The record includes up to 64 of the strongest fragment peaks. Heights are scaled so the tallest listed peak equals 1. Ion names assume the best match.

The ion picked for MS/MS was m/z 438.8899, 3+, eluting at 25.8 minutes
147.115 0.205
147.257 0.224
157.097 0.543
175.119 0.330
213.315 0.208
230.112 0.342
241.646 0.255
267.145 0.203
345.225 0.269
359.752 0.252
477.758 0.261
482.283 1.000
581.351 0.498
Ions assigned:
y1 175.12
b3 230.11
y4 2+ 241.65
y3 345.23
y9 2+ 477.76
y4 482.28
y5 581.35
Suggested sequence: GATMSGTQVHAVR 99%
Backbone bonds with an ion: 6 of 12; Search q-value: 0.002; Protein match: 4-hydroxy-tetrahydrodipicolinate reductase (Rmet_3210, Q1LIE4); Protein positions: 197-209; Neutral mass: 1313.648 Da; Order not shown by the fragments: G1-T3, S5-Q8, A11-V12

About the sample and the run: The sample comes from Cupriavidus metallidurans CH34. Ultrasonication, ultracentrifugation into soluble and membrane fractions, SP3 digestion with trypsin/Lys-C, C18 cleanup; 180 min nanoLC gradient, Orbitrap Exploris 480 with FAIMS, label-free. Sample conditions: medium: Tris-buffered mineral salt medium with sodium gluconate. Protease for the digest: trypsin. How were the spectra acquired? On Orbitrap Exploris 480, using HCD.